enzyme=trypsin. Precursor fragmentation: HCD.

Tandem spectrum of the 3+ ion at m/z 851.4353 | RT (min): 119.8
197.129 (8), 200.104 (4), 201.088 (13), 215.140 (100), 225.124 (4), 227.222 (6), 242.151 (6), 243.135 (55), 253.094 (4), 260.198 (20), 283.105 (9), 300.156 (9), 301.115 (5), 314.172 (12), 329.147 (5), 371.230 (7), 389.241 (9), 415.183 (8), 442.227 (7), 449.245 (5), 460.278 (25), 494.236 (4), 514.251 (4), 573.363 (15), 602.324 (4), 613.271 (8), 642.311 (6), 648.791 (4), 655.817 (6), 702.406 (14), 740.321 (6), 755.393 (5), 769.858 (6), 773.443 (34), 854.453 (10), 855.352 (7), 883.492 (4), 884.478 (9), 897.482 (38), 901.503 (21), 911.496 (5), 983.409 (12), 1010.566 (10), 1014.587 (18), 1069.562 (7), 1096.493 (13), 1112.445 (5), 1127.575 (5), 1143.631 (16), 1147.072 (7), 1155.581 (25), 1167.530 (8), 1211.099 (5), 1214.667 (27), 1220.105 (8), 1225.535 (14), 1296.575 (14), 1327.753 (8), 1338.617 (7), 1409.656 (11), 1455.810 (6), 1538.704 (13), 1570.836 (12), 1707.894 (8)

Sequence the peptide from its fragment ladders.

Precursor m/z 851.4353 at 3+ works out to 2551.284 Da neutral mass.

The y ions, taken from the C-terminus, build up from water plus a proton (19.018):
y2 260.198: +241.180 = a gap that may be K + L/I (this step gives no order)
y3 389.241: +129.043 = E
y4 460.278: +71.037 = A
y5 573.363: +113.085 = L/I
y6 702.406: +129.043 = a gap consistent with E
y7 773.443: +71.037 = A
y8 901.503: +128.060 = Q
y9 1014.587: +113.084 = L/I
y10 1143.631: +129.044 = E
y11 1214.667: +71.036 = A
y12 1327.753: +113.086 = L/I
y13 1455.810: +128.057 = Q
y14 1570.836: +115.026 = D
y15 1707.894: +137.058 = H
Beyond the last y ion, up to the whole peptide (MH+): 844.40 = unidentified residues

From the N-terminus, the b series, with one proton (1.007) as its origin:
b2 243.135: +242.128 = a gap that may be E + L/I, or K + N (this step gives no order)
b3 300.156: +57.021 = G
b4 415.183: +115.027 = D
b ion 1225.535: +810.352 = unidentified residues
b ion 1338.617: +113.082 = L/I
b ion 1409.656: +71.039 = A
b ion 1538.704: +129.048 = E

Joining the ladders at b 415.183 and y 1707.894: 430.22 = unidentified residues

That gives [242.128]GD[430.22]HDQLAELQA[129.043]LAE[241.180]; these steps do not settle the rest. I and L are not distinguished.

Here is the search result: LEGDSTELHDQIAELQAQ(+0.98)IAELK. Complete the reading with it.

- LE: calculated 242.127, observed 242.128
- STEL: calculated 430.206, observed 430.22
- Q(+0.98): calculated 129.043, observed 129.043
- LK: calculated 241.179, observed 241.180
Calculated mass 2551.265 Da; observed 2551.284 Da.

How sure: 0.90
Fragment matches: 200.104 int. QA, 201.088 int. AE, 215.140 a2, 225.124 b2-H2O, 242.151 int. QI, 243.135 b2, 253.094 int. HD, 260.198 y2, 300.156 b3, 314.172 int. IAE, 329.147 int. QAQ(+0.98), 371.230 y3-H2O, 389.241 y3, 415.183 b4, 460.278 y4, 494.236 int. LHDQ, 573.363 y5, 613.271 b11++, 702.406 y6, 769.858 b14++, 773.443 y7, 854.453 y15++, 883.492 y8-H2O, 884.478 y8-NH3, 901.503 y8, 1014.587 y9, 1069.562 y19++, 1143.631 y10, 1147.072 y21-NH3++, 1155.581 y21++, 1211.099 y22-H2O++, 1214.667 y11, 1220.105 y22++, 1225.535 b11, 1327.753 y12, 1338.617 b12, 1409.656 b13, 1455.810 y13, 1538.704 b14, 1570.836 y14, 1707.894 y15